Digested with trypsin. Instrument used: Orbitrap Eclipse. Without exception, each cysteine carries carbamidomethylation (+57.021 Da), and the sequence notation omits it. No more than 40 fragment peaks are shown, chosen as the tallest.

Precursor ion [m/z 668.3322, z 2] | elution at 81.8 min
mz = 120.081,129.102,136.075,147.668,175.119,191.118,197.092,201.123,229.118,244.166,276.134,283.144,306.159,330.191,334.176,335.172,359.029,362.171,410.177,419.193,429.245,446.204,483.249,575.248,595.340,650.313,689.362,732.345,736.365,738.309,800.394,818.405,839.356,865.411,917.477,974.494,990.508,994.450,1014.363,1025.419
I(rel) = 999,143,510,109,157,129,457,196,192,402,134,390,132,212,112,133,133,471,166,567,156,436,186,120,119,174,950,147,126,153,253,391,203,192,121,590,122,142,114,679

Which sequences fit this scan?
[+42.0106]-TAFGVEPYGQPK, 0.99

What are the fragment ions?
244.166: y2; 429.245: y4; 689.362: y6; 818.405: y7; 917.477: y8; 974.494: y9; 362.171: b3; 419.193: b4; 129.102: y1-18; 800.394: y7-18; 197.092: b2-18; 334.176: a3; 201.123: internal VE-28; 229.118: internal VE; 276.134: internal AFG; 446.204: internal PYGQ; 120.081: F immonium; 136.075: Y immonium